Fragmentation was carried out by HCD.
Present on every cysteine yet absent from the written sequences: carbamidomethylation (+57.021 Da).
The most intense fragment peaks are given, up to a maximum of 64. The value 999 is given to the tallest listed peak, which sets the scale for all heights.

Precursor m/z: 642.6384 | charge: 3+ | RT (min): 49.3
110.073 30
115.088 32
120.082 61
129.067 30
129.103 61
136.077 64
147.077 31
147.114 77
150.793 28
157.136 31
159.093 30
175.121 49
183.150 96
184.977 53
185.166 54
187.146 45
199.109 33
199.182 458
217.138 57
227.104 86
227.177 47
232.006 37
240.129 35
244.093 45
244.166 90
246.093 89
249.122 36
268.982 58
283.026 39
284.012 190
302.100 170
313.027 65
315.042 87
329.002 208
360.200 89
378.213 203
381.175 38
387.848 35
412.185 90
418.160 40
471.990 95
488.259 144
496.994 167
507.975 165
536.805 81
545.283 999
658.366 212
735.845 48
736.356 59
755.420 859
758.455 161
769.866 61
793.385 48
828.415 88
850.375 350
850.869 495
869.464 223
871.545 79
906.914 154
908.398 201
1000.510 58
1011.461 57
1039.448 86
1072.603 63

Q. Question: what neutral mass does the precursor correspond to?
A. 1924.893 Da, where the mass equals 3 times (m/z − 1.00728).

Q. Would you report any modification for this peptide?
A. No reportable modification.

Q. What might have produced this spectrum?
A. SSENMYTIMNPIGQGAGR
Estimated probability: 99%
Other contenders: nothing close

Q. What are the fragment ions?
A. 175.12: y1+ +R, 360.20: y4+ +GAG, 488.26: y5+ +Q, 545.28: y6+ +G, 658.37: y7+ +I, 755.42: y8+ +P, 378.21: y8++, 869.46: y9+ +N, 1000.51: y10+ +M, 418.16: b4+, 908.40: b8-H2O+, 147.08: a2+, 136.08: Y immonium

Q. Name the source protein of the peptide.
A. Single-stranded DNA-binding protein 4 (SSBP4, Q9BWG4), residues 285 to 302.

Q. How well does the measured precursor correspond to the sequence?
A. Compared with the calculated m/z (642.6330), the error amounts to +8.4 ppm.